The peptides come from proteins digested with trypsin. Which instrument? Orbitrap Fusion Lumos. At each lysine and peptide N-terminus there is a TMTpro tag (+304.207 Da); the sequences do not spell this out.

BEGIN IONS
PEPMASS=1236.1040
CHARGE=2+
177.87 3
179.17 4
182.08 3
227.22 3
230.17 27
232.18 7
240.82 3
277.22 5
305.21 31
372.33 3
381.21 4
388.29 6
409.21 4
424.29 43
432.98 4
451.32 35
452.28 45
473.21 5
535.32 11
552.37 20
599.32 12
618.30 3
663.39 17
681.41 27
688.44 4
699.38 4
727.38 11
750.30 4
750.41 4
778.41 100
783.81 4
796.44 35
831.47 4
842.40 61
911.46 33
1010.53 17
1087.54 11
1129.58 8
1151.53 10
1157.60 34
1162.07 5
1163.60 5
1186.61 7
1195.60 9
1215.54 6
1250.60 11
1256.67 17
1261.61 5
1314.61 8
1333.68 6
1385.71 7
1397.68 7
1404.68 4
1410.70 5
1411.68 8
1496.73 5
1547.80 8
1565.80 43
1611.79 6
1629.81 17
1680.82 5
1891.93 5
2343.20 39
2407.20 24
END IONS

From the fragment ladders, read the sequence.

For precursor m/z 1236.1040 and charge 2+: neutral mass 2470.193 Da.

y series read C-terminus first; origin at water plus a proton (19.018):
y1 451.32: +432.30 = K(+304.21)
y2 552.37: +101.05 = T
y3 681.41: +129.04 = E
y4 796.44: +115.03 = D
y5 911.46: +115.02 = D
y6 1010.53: +99.07 = V
y7 1157.60: +147.07 = F
y8 1256.67: +99.07 = V
y9 1385.71: +129.04 = E
y11 1629.81: +244.10 = maybe M(+15.99) + P; order not shown
Taking the last y ion from MH+ leaves 841.39 = an unread stretch

b series, N-terminal end first, starting from the mass of a proton (1.007):
b1 452.28: +451.27 = F with the terminal +304.21
b2 599.32: +147.04 = M(+15.99)
b3 727.38: +128.06 = Q
b4 842.40: +115.02 = D
b? 1215.54: +373.14 = an unread stretch
b? 1314.61: +99.07 = V

Together the steps give FM(ox)QD{244.10}EVFVDDETK, with each open stretch written as its mass.

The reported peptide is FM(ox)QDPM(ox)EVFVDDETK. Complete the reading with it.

- PM(ox): calculated 244.088, observed 244.10
Total: 2470.189 Da calculated, 2470.193 Da from the precursor.

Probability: 99%
Interpreted peaks:
intact tag 305.21
a1 424.29
y1 451.32
b1 452.28
PM(ox)EV internal 473.21
b2-CH4SO 535.32
y2 552.37
b2 599.32
y3 681.41
a3 699.38
b3 727.38
b4-CH4SO 778.41
y4 796.44
b4 842.40
y5 911.46
y6 1010.53
b7-CH4SO 1151.53
y7 1157.60
b7 1215.54
b8-CH4SO 1250.60
y8 1256.67
b8 1314.61
y9 1385.71
b9-CH4SO 1397.68
y11-CH4SO 1565.80
y11-H2O 1611.79
y11 1629.81
y12-CH4SO 1680.82